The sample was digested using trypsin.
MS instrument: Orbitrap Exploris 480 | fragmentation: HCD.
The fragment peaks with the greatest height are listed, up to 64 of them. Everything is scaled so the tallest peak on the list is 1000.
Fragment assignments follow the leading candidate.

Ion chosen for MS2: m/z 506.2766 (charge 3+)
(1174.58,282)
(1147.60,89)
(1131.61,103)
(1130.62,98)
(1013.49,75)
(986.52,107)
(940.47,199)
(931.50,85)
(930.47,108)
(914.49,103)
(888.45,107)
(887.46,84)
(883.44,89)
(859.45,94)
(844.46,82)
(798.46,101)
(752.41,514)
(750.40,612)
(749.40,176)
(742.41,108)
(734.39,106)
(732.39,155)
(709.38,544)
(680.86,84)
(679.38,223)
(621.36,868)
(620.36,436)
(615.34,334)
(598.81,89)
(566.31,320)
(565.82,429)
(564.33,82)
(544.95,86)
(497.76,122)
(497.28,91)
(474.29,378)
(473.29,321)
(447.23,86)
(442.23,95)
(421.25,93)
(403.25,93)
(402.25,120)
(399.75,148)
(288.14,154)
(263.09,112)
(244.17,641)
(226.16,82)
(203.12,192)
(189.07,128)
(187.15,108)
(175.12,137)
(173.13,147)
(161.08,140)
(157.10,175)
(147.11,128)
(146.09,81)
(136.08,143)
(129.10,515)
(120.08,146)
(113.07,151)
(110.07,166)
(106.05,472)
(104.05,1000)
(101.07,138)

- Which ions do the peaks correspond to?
  147.11 [y1], 244.17 [y2], 1130.62 [y9], 565.82 [y9++], 615.34 [y10++], 680.86 [y11++], 709.38 [y12++], 157.10 [b2], 288.14 [b3], 226.16 [y2-H2O], 129.10 [a2], 101.07 [imm. Q], 104.05 [imm. M], 120.08 [imm. F]

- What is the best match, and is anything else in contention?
  #1 VGMVFQRPNPFPK | very strong, 99%
Probable co-eluting peptide: AGMEFANRL (2+), giving 402.25 [y3], 473.29 [y4], 620.36 [y5], 749.40 [y6]